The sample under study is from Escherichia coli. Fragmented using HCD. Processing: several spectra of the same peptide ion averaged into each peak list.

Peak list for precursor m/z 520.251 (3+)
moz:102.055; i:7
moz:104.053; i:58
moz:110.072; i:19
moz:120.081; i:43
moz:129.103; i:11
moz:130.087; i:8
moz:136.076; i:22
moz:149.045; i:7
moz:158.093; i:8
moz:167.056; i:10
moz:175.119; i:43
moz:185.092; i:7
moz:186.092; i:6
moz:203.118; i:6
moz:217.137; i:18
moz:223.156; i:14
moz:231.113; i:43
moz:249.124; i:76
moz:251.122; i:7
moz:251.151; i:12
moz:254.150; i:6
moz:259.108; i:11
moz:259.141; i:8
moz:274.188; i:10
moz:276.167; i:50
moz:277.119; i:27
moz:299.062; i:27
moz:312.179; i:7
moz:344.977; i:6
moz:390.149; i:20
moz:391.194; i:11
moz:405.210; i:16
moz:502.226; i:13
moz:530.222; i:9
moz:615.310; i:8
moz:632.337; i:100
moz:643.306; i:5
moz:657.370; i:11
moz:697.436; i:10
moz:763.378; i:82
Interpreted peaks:
ion	m/z
y1	175.119
y2	274.188
b12^2+	643.306
y1-NH3	158.093
y6-H2O^2+	391.194
b2-H2O	185.092
immonium H	110.072
immonium F	120.081
Best match: TTAFPAGNSWHDVR
Chance of being right: 0.60
Alternatives: none